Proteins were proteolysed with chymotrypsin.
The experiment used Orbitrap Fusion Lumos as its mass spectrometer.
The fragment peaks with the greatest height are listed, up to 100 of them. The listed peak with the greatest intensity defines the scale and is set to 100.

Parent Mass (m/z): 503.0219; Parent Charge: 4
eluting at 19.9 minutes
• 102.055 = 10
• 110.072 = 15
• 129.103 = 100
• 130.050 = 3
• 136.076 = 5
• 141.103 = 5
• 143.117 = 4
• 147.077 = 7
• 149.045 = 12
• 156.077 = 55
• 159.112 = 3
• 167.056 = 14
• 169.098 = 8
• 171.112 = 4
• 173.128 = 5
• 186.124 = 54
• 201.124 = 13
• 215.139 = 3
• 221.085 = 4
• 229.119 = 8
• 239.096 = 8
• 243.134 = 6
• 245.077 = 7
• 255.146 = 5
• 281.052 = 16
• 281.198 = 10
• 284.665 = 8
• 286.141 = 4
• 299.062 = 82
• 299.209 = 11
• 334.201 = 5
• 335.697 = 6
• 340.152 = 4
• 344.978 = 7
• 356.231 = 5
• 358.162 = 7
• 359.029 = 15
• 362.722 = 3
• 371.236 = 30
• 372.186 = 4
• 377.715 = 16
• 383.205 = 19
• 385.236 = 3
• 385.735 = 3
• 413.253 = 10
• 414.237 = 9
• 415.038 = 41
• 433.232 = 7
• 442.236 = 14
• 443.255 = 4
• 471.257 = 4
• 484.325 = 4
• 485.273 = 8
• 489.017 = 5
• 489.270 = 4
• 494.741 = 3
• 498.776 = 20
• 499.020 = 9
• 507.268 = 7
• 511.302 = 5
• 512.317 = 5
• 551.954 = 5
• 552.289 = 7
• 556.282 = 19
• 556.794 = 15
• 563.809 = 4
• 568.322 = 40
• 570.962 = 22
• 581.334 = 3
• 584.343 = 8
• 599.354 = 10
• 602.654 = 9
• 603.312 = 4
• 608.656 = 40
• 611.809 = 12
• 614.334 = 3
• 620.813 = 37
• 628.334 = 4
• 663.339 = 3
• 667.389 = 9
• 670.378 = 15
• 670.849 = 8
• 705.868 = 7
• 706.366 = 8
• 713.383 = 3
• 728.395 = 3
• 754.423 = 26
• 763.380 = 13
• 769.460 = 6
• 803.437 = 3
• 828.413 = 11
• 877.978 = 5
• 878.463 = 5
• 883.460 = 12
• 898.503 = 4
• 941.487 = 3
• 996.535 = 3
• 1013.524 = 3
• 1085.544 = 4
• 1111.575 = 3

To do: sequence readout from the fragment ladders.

The 4+ precursor at m/z 503.0219 corresponds to a neutral mass of 2008.058 Da.

y series, C-terminal end first, starting from the mass of water plus a proton (19.018):
y1 156.077: +137.059 = H
y2 255.146: +99.069 = V
y ion 383.205: +128.059 = perhaps Q, or A + G (order unknown)
y ion 511.302: +128.097 = K
y ion 568.322: +57.020 = G
y ion 667.389: +99.067 = V
y ion 754.423: +87.034 = S
y ion 883.460: +129.037 = E
y ion 1111.575: +228.115 = perhaps D + L/I, or E + V (order unknown)
Difference between MH+ and the last y ion: 897.49 = residues left unassigned

Here is the b series, read from the N-terminus and starting from a proton (1.007):
b2 186.124: +185.117 = perhaps G + K (order unknown)
b3 299.209: +113.085 = L/I
b4 356.231: +57.022 = G
b5 484.325: +128.094 = K
b6 599.354: +115.029 = D
b8 769.460: +170.106 = perhaps A + V, or G + L/I (order unknown)
b9 898.503: +129.043 = E
b10 1013.524: +115.021 = D

b 1013.524 plus y 883.460 differs from the neutral mass plus two protons by 113.09 = L/I

Result: [185.117 Da]LGKD[170.106 Da]EDLESVGK[128.059 Da]VH, incomplete where a mass is shown. Leu and Ile weigh the same, so both are written L.

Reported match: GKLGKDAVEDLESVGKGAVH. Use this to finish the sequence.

Gap 185.117 -> GK (185.116)
Gap 170.106 -> AV (170.106)
Gap 128.059 -> GA (128.059)
The peptide's calculated mass is 2008.059 Da.

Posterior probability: 99%
Fragment ions: immonium E = 102.06; immonium H = 110.07; b3-H2O²⁺ = 141.10; internal LG-CO = 143.12; y1 = 156.08; b2-NH3 = 169.10; internal LG = 171.11; b2 = 186.12; internal VE-CO = 201.12; internal LE-CO = 215.14; internal VE = 229.12; internal LE = 243.13; internal ED = 245.08; y2 = 255.15; b3-H2O = 281.20; y6²⁺ = 284.67; internal DAV = 286.14; b3 = 299.21; y7²⁺ = 334.20; b7²⁺ = 335.70; internal EDL-H2O = 340.15; b4 = 356.23; internal EDL = 358.16; internal GKDA = 372.19; y8²⁺ = 377.72; y4 = 383.21; b8²⁺ = 385.24; internal LGKD = 414.24; y9-H2O²⁺ = 433.23; y9²⁺ = 442.24; b5 = 484.33; y10²⁺ = 498.78; b10²⁺ = 507.27; y5 = 511.30; y16³⁺ = 551.95; y16³⁺+i = 552.29; b11²⁺ = 563.81; y6 = 568.32; y17³⁺ = 570.96; b6 = 599.35; y18³⁺ = 608.66; y12-H2O²⁺ = 611.81; y12²⁺ = 620.81; b12²⁺ = 628.33; b13-NH3²⁺ = 663.34; y7 = 667.39; y14²⁺ = 705.87; y14²⁺+i = 706.37; y8 = 754.42; y15²⁺ = 763.38; b8 = 769.46; b18²⁺ = 877.98; y9 = 883.46; b9 = 898.50; b10 = 1013.52; y11 = 1111.58